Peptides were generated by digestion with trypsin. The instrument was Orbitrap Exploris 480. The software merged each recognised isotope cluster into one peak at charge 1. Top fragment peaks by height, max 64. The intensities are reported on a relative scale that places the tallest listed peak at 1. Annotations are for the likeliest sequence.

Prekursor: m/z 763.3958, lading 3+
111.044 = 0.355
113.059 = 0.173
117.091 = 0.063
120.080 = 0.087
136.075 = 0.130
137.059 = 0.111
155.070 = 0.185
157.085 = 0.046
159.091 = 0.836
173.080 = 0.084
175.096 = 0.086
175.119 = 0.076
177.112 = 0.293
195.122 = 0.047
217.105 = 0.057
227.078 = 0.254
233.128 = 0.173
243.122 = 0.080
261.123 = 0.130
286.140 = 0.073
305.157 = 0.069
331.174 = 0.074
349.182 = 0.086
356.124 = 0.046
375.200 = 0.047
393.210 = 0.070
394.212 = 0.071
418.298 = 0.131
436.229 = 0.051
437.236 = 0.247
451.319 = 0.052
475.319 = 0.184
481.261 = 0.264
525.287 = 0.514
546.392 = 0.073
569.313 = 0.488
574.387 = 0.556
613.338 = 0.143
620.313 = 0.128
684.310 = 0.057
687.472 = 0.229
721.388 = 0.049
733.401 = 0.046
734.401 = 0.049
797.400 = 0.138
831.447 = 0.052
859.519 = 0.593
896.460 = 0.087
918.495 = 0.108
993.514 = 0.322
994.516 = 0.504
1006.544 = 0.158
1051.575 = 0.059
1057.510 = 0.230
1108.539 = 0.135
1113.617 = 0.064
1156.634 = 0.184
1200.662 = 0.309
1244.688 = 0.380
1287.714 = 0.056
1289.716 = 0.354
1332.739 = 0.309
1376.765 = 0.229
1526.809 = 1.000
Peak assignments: {"175.119": "y1 +R", "436.229": "y3 +NF", "684.310": "y5 +TM(+15.99)", "797.400": "y6 +L", "1057.510": "y8 +PY", "418.298": "b1 +(+304.21)-L", "475.319": "b2 +G", "574.387": "b3 +V", "687.472": "b4 +L", "859.519": "b6 +GD", "305.157": "y2-NH3", "620.313": "y5-CH4SO", "733.401": "y6-CH4SO", "896.460": "y7-CH4SO", "993.514": "y8-CH4SO", "1108.539": "y9-CH4SO", "546.392": "a3", "286.140": "internal LGD", "120.080": "Imm-F", "136.075": "Imm-Y", "159.091": "Imm-W"}
Possible peptides:
* (+304.21)-LGVLGDWADPYLTM(+15.99)NFR	99%
Modifications: a TMTpro tag on the N-terminus and oxidation on M14
Molecular formula: C99[13C]7H159N23[15N]2O29S
Theoretical neutral mass: 2287.1632 Da
Share of listed intensity explained: 34%
Cleavages seen: 10 of 16
Measured neutral mass: 2287.166 Da
Residues the ladder does not order: G5-D6, W7-D9, P10-Y11, T13-M14, N15-F16